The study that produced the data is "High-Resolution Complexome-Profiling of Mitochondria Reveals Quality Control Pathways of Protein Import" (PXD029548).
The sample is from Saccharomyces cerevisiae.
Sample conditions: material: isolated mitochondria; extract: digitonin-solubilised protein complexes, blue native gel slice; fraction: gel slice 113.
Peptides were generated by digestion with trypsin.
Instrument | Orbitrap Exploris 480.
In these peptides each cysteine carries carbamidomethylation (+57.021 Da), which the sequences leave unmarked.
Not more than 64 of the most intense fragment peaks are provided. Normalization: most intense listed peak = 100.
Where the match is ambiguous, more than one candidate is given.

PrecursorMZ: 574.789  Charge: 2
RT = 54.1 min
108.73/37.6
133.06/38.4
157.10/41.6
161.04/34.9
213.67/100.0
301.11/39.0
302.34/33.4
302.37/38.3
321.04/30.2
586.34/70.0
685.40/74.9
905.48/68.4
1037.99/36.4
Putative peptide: DQGYVLSPGGR
ID confidence: 90%
Alternative assignments: none found
Monoisotopic mass: 1147.5622 Da
Protein match: tRNA-splicing endonuclease subunit SEN34 (SEN34, P39707)
Fragment annotation: y6+ 586.34 | y7+ 685.40 | y9+ 905.48 | b3+ 301.11